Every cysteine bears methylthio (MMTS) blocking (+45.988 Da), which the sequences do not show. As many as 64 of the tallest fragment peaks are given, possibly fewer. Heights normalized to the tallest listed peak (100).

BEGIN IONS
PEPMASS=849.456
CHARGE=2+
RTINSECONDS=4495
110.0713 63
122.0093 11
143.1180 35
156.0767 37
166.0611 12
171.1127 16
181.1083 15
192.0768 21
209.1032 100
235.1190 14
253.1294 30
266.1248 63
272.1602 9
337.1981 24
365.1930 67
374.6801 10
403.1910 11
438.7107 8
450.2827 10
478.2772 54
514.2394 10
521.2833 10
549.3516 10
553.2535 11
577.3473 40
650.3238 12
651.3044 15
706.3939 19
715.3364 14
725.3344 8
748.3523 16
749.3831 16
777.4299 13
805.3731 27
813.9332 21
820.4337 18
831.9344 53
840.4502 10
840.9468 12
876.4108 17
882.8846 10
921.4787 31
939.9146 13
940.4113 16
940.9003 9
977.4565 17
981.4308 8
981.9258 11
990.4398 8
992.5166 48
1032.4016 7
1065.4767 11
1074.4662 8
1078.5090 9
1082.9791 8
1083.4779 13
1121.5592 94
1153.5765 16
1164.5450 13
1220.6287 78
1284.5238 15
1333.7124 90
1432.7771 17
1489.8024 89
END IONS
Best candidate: AHGVLVEATAVEQAFR, probability 0.99
Elemental formula: C75H120N22O23 | Theoretical neutral mass: 1696.8897 Da | Explained intensity: 67% | Cleavages seen: 11 of 15 | Species: Rattus norvegicus | Stretches of unproven order: A10-V11, Q13-R16
Peak annotations:
ion	m/z
b2	209.1032
y10	1121.5592
y12	1333.7124
y14	1489.8024
y11	1220.6287
b4	365.1930
b3	266.1248
immonium H	110.0713
b5	478.2772
y9	992.5166
b6	577.3473
int. AV-CO	143.1180
y8	921.4787
a4	337.1981
y15++	813.9332
b7	706.3939
y7	820.4337
y13	1432.7771
int. AV	171.1127
a2	181.1083
b8	777.4299
prec-NH3++	840.9468
y5	650.3238
y4	521.2833
prec-H2O++	840.4502
a5	450.2827
a6	549.3516
int. TAV	272.1602

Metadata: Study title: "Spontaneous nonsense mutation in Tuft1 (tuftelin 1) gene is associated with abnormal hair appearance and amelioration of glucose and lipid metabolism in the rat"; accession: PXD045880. Source organism: Rattus norvegicus. Sample details: strain: BXH6 recombinant inbred; material: liver; genotype: wild type. Proteins were cut into peptides with trypsin. Fragmentation by HCD; spectra measured on Orbitrap Exploris 480.